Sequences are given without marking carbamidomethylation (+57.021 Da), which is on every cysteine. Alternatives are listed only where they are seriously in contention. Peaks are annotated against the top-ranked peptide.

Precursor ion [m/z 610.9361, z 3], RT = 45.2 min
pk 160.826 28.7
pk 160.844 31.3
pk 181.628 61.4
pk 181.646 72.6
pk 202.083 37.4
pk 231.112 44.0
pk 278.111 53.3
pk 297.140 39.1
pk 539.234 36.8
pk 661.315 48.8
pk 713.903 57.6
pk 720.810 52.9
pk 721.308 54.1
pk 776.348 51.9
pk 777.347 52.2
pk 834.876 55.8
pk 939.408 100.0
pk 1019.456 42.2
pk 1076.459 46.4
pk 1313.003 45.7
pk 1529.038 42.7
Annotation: 661.315 y4+; 776.348 y5+ +D; 939.408 y6+ +Y; 1076.459 y7+ +H; 720.810 y10++ +SNY; 777.347 y11++ +I; 278.111 b2+ +YN; 721.308 y10++ iso1
Assignment: YNISNYHYDWNWR
Posterior probability: 99%
Alternatives: none in contention
PTMs: none
Chemical formula: C86H107N23O23
Monoisotopic mass: 1829.7910 Da
Precursor mass error: -2.5 ppm
Matched intensity: 44%
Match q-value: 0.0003
From protein: Adenylate cyclase (CYR1, P08678)
Residues: 1271-1283
Taxon: Saccharomyces cerevisiae
Observed mass: 1829.786 Da
Order taken from the database: Y1-N2, S4-Y6, W10-R13

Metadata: The biological material was derived from Saccharomyces cerevisiae. The enzyme used for digestion was trypsin. How were the spectra acquired? On Orbitrap Eclipse, using HCD.